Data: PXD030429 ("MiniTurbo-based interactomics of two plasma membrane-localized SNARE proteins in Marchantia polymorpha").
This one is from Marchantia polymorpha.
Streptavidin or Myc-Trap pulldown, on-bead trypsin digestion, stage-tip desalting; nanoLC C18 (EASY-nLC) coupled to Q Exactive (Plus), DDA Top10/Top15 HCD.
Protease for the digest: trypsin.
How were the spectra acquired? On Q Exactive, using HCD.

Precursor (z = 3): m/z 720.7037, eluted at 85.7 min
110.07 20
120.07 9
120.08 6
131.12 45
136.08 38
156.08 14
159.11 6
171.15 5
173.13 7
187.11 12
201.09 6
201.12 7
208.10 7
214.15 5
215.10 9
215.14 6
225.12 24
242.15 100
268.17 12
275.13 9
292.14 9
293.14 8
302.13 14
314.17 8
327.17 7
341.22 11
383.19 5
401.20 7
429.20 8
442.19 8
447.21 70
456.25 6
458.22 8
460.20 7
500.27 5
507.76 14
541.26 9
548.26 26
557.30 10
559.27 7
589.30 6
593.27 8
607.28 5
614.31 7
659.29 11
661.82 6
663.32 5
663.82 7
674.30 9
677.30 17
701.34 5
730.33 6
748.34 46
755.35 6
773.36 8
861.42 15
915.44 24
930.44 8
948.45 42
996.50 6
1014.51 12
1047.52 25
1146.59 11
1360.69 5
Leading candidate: LQVDSASVDVVVSLAETPGHH
Certainty: very strong, 99%
Not ruled out: none
Formula: C93H150N26O33
Monoisotopic mass: 2159.0859 Da
Precursor mass error: +1.6 ppm
Share of listed intensity explained: 70%
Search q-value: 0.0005
Taxon: Marchantia polymorpha
Observed mass: 2159.089 Da
Cleavage: one end was not made by the enzyme
What each peak is: H immonium = 110.07, y1 = 156.08, int(SV-CO) = 159.11, int(SL-CO) = 173.13, int(SV) = 187.11, int(AE) = 201.09, int(SL) = 201.12, a2 = 214.15, int(VD) = 215.10, b2-NH3 = 225.12, b2 = 242.15, y2-H2O = 275.13, int(PGH) = 292.14, y2 = 293.14, int(VDS) = 302.13, int(VDV) = 314.17, b3 = 341.22, int(SVDV) = 401.20, y4-H2O = 429.20, y4 = 447.21, b4 = 456.25, y5 = 548.26, b6 = 614.31, y6-H2O = 659.29, y6 = 677.30, b7 = 701.34, y7-H2O = 730.33, y7 = 748.34, y8 = 861.42, b9 = 915.44, y9-H2O = 930.44, y9 = 948.45, b10-H2O = 996.50, b10 = 1014.51, y10 = 1047.52, y11 = 1146.59, y13 = 1360.69